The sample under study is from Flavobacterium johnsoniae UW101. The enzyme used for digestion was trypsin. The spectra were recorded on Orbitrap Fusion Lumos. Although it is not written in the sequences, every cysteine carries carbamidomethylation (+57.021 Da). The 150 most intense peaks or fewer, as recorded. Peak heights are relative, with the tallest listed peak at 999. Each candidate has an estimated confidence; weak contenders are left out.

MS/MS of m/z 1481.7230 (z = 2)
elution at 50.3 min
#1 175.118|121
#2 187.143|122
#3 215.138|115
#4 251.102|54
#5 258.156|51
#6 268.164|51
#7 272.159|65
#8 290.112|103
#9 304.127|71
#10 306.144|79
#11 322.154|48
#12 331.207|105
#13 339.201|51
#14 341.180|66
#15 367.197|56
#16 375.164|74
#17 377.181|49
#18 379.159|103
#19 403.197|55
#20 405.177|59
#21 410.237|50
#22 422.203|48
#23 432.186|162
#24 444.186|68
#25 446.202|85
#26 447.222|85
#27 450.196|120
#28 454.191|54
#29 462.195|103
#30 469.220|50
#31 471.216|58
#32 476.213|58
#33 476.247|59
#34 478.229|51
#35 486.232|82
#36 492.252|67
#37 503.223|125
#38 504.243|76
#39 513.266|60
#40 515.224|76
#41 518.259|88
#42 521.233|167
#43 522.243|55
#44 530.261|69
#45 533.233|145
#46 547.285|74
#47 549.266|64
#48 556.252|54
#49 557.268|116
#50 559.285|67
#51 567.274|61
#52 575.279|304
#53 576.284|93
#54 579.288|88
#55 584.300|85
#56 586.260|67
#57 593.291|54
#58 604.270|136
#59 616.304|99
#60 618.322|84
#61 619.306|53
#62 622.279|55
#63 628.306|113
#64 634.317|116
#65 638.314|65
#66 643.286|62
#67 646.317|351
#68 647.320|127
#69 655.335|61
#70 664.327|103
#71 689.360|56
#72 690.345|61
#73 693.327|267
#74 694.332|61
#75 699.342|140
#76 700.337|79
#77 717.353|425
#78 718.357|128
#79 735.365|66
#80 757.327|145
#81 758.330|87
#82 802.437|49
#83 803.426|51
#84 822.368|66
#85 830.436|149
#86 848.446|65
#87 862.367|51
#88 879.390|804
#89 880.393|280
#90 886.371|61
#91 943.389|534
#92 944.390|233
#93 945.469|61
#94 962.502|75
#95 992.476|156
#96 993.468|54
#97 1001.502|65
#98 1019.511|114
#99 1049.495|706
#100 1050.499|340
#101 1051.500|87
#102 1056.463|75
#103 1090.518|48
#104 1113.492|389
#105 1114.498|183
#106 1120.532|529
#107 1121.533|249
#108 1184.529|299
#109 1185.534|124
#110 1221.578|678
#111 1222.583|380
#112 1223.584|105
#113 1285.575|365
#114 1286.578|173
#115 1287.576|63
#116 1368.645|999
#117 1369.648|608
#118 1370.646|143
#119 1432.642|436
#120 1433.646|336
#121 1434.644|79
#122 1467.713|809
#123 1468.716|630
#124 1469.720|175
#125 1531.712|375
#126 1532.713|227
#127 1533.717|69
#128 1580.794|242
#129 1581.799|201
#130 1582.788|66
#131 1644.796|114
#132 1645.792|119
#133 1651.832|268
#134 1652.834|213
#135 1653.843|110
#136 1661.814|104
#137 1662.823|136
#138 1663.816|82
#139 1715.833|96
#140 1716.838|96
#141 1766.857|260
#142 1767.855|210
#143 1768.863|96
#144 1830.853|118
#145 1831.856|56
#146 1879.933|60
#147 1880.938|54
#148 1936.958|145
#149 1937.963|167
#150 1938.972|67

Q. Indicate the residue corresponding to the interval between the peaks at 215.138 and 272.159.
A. The separation is 57.021, consistent with glycine (G) at residue mass 57.021.

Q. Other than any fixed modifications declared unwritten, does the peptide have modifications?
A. Yes. Reportable: oxidation on M28.

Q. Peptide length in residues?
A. 29 residues.

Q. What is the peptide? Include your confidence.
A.
- TIGSYAAALNGLDAIVFTAGIGENSSFM(ox)R (near certain)

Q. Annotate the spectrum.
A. 175.118 = y1 | 187.143 = a2 | 215.138 = b2 | 258.156 = y2-CH4SO | 272.159 = b3 | 306.144 = int(YAA) | 322.154 = y2 | 341.180 = b4-H2O | 377.181 = int(YAAA) | 379.159 = int(GSYA) | 469.220 = y3 | 492.252 = y4-CH4SO | 504.243 = b5-H2O | 556.252 = y4 | 575.279 = b6-H2O | 576.284 = b6-H2O iso1 | 579.288 = y5-CH4SO | 593.291 = b6 | 643.286 = y5 | 646.317 = b7-H2O | 647.320 = b7-H2O iso1 | 664.327 = b7 | 693.327 = y6-CH4SO | 694.332 = y6-CH4SO iso1 | 717.353 = b8-H2O | 718.357 = b8-H2O iso1 | 735.365 = b8 | 757.327 = y6 | 758.330 = y6 iso1 | 822.368 = y7-CH4SO | 830.436 = b9-H2O | 848.446 = b9 | 879.390 = y8-CH4SO | 880.393 = y8-CH4SO iso1 | 886.371 = y7 | 943.389 = y8 | 944.390 = y8 iso1 | 945.469 = b10-NH3 | 992.476 = y19-NH3²⁺ | 1001.502 = b11-H2O | 1019.511 = b11 | 1049.495 = y20-NH3²⁺ | 1056.463 = y9 | 1113.492 = y10 | 1114.498 = y10 iso1 | 1120.532 = y11-CH4SO | 1121.533 = y11-CH4SO iso1 | 1184.529 = y11 | 1185.534 = y11 iso1 | 1221.578 = y12-CH4SO | 1222.583 = y12-CH4SO iso1 | 1223.584 = y12-CH4SO iso2 | 1285.575 = y12 | 1286.578 = y12 iso1 | 1287.576 = y12 iso2 | 1368.645 = y13-CH4SO | 1369.648 = y13-CH4SO iso1 | 1370.646 = y13-CH4SO iso2 | 1432.642 = y13 | 1433.646 = y13 iso1 | 1434.644 = y13 iso2 | 1467.713 = y14-CH4SO | 1468.716 = y14-CH4SO iso1 | 1469.720 = y14-CH4SO iso2 | 1531.712 = y14 | 1532.713 = y14 iso1 | 1533.717 = y14 iso2 | 1580.794 = y15-CH4SO | 1581.799 = y15-CH4SO iso1 | 1644.796 = y15 | 1645.792 = y15 iso1 | 1651.832 = y16-CH4SO | 1652.834 = y16-CH4SO iso1 | 1653.843 = y16-CH4SO iso2 | 1715.833 = y16 | 1716.838 = y16 iso1 | 1766.857 = y17-CH4SO | 1767.855 = y17-CH4SO iso1 | 1768.863 = y17-CH4SO iso2 | 1830.853 = y17 | 1831.856 = y17 iso1 | 1879.933 = y18-CH4SO | 1880.938 = y18-CH4SO iso1 | 1936.958 = y19-CH4SO | 1937.963 = y19-CH4SO iso1 | 1938.972 = y19-CH4SO iso2